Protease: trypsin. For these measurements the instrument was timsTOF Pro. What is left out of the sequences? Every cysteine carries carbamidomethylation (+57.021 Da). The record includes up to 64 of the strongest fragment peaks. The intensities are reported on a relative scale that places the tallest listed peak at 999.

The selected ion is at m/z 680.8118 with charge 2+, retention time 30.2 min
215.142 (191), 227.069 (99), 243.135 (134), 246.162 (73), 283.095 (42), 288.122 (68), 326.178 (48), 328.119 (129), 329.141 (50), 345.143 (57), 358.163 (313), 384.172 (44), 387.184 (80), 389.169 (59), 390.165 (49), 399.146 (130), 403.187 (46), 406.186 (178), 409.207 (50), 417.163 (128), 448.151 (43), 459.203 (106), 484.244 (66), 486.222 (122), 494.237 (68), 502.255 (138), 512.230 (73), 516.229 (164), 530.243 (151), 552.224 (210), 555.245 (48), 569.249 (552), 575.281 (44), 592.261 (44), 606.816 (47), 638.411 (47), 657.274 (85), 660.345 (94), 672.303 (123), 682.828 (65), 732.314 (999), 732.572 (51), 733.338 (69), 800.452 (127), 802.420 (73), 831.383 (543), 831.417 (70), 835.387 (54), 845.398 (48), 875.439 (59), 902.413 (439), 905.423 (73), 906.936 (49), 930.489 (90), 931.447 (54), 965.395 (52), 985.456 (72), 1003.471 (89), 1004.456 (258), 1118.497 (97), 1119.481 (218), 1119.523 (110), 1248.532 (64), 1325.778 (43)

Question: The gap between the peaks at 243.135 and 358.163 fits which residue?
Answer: The difference is 115.028, which corresponds to aspartate (D), residue mass 115.027.

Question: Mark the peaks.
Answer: {"y3 +CAR": 406.186, "y4 +Y": 569.249, "y5 +Y": 732.314, "y6 +V": 831.383, "y7 +A": 902.413, "y8 +T": 1003.471, "y9 +D": 1118.497, "b2 +IE": 243.135, "b3 +D": 358.163, "b4 +T": 459.203, "b5 +A": 530.243, "y4-NH3": 552.224, "y8-H2O": 985.456, "b5-H2O": 512.230, "a2": 215.142, "parent-NH3^2": 672.303, "int. DTA": 288.122, "int. EDTA": 417.163}

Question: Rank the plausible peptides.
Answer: IEDTAVYYCAR, firm, 99%

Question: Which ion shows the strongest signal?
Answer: The peak at m/z 732.314 is assigned to y5, which represents the last 5 residues (YYCAR), charge 1+.